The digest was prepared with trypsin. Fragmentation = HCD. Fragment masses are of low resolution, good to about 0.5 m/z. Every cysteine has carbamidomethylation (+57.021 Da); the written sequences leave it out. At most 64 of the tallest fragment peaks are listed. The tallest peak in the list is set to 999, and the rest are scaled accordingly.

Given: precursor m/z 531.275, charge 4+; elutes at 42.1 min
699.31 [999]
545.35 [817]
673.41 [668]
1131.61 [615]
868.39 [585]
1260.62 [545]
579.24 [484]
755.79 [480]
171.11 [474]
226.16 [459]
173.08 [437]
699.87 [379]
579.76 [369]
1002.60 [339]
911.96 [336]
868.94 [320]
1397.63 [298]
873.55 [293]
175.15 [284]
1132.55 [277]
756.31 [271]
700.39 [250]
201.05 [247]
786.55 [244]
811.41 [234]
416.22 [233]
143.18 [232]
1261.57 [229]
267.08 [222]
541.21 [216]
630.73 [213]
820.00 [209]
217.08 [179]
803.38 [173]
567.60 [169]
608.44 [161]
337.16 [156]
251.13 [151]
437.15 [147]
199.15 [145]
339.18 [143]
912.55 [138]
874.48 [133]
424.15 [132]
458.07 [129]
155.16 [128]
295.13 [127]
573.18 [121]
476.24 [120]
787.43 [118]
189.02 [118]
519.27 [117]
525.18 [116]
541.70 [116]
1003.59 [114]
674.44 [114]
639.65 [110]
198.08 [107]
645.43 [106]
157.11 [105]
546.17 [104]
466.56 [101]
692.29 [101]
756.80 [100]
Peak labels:
- 175.15: y1 +R
- 416.22: y3 +QL
- 545.35: y4 +E
- 673.41: y5 +K
- 786.55: y6 +L
- 873.55: y7 +S
- 1002.60: y8 +E
- 1131.61: y9 +E
- 1260.62: y10 +E
- 630.73: y10(2+)
- 1397.63: y11 +H
- 699.31: y11(2+)
- 755.79: y12(2+) +L
- 820.00: y13(2+) +Q
- 868.39: y14(2+) +P
- 579.24: y14(3+)
- 911.96: y15(2+) +S
- 608.44: y15(3+)
- 171.11: b2 +VA
- 157.11: y1-H2O
- 143.18: a2
- 546.17: y4 M+1
- 674.44: y5 M+1
- 787.43: y6 M+1
- 874.48: y7 M+1
- 1003.59: y8 M+1
- 1132.55: y9 M+1
- 1261.57: y10 M+1
Peptide: VAESPQLHEEESLKEQLR
Match probability: 99%
Elemental formula: C90H148N26O33
Calculated monoisotopic mass: 2121.0702 Da
Bonds covered: 15 of 17
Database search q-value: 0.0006
Peptide ends: one end was not made by the enzyme